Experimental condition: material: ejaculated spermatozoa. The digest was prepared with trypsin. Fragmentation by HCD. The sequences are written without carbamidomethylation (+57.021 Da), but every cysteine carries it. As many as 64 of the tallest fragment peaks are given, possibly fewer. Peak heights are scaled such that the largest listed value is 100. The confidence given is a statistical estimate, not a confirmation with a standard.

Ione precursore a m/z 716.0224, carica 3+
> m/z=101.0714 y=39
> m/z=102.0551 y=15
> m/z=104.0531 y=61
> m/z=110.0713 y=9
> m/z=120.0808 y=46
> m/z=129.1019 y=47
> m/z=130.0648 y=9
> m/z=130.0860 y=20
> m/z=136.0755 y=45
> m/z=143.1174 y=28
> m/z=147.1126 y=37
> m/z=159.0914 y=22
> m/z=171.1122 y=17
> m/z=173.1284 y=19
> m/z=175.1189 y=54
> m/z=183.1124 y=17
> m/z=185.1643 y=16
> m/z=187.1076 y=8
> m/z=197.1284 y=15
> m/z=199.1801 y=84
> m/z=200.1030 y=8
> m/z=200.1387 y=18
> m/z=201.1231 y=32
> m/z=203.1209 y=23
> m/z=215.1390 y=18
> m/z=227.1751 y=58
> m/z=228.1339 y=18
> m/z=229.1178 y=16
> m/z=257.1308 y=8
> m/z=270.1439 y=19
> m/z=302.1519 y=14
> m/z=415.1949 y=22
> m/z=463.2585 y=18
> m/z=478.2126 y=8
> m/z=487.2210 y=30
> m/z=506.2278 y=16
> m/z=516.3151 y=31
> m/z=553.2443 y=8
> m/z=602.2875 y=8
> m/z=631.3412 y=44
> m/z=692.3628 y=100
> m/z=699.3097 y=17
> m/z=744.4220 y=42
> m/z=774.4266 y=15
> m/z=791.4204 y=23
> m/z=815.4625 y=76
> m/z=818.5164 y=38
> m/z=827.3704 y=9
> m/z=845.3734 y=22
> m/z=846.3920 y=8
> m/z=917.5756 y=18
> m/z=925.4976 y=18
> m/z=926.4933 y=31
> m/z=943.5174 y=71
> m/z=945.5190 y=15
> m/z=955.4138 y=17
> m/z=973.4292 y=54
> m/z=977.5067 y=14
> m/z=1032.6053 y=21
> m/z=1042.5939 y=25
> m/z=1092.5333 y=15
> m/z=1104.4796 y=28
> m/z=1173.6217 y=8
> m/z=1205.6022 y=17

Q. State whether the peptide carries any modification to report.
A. No, none to report.

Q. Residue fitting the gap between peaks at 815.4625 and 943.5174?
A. They sit 128.0549 apart, and that matches glutamine (Q) (residue mass 128.0586).

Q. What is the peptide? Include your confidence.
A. ESVHTYQQMVQAIDELVR (very high, 99%)

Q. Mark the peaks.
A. Q immonium at 101.0714 | a1 at 102.0551 | M immonium at 104.0531 | H immonium at 110.0713 | Y immonium at 136.0755 | y1 at 175.1189 | int(SV) at 187.1076 | int(QA) at 200.1030 | int(VQ-CO) at 200.1387 | int(ID-CO) at 201.1231 | int(VQ) at 228.1339 | int(ID) at 229.1178 | y8-H2O++ at 463.2585 | b8-H2O++ at 478.2126 | b8++ at 487.2210 | y4 at 516.3151 | b10++ at 602.2875 | y5 at 631.3412 | b6-H2O at 699.3097 | y6 at 744.4220 | y7 at 815.4625 | b7-H2O at 827.3704 | b7 at 845.3734 | y8-H2O at 925.4976 | y8-NH3 at 926.4933 | y8 at 943.5174 | b8-H2O at 955.4138 | b8 at 973.4292 | y9 at 1042.5939 | b9 at 1104.4796 | y10 at 1173.6217

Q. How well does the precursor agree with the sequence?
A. Theoretical m/z 716.0248; mass error -3.3 ppm.

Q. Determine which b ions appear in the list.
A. b7, b8, b9 and b10.